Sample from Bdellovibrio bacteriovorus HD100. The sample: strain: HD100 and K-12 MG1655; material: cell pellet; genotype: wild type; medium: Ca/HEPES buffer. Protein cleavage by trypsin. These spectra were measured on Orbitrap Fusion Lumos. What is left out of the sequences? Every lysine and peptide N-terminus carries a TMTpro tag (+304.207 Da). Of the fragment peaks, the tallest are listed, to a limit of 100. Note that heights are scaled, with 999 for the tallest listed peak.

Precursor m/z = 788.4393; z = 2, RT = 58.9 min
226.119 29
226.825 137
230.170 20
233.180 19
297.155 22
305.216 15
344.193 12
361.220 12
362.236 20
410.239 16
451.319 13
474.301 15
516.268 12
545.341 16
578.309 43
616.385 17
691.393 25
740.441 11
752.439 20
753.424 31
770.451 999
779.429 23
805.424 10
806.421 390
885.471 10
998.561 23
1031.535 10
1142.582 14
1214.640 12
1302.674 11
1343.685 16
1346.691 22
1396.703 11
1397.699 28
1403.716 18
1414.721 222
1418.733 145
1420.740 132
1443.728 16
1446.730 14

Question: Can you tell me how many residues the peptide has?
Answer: Residue count: 12.

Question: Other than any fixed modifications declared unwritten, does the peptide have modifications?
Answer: Nope.

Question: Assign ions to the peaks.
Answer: 361.220: y3 +SVR | 474.301: y4 +L | 545.341: y5 +A | 770.451: y7 +PQ | 885.471: y8 +D | 998.561: y9 +L | 1214.640: y11 +SE | 362.236: b1 +G | 578.309: b3 +SE | 691.393: b4 +L | 806.421: b5 +D | 1031.535: b7 +PQ | 1302.674: b10 +ALS | 344.193: y3-NH3 | 752.439: y7-H2O | 753.424: y7-NH3 | 779.429: parent-H2O^2+ | 226.119: int. PQ | 297.155: int. PQA | 410.239: int. PQAL | 305.216: whole tag

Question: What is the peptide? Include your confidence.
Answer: GSELDPQALSVR [99%]

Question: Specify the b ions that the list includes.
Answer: b1, b3, b4, b5, b7 and b10.

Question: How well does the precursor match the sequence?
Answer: The m/z calculates to 788.4367, so the error is +3.3 ppm.

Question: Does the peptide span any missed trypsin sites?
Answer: No missed sites.